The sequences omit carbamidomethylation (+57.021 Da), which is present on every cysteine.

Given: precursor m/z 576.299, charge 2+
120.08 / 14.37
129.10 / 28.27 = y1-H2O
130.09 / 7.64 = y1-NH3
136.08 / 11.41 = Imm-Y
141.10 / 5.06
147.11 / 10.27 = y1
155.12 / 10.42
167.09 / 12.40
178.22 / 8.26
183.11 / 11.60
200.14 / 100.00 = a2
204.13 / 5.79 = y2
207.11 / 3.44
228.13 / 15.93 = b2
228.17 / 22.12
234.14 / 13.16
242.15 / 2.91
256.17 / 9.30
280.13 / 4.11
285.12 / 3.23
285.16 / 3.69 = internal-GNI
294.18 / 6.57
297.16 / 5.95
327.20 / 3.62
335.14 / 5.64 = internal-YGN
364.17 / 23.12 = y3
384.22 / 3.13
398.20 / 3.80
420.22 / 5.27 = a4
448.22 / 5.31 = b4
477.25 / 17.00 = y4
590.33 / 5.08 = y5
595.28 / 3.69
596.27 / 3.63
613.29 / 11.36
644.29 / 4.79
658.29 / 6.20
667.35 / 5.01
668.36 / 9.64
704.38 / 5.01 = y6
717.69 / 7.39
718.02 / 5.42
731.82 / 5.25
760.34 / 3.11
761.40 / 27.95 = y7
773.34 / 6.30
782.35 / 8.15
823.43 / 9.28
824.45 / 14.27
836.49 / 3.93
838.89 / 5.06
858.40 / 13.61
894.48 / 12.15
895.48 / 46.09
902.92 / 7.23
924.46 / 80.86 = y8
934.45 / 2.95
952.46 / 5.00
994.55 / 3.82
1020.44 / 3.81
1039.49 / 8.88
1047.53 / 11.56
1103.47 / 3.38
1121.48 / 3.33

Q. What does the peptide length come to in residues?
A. A total of 10 residues.

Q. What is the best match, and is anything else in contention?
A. NIYGNILCGK, confident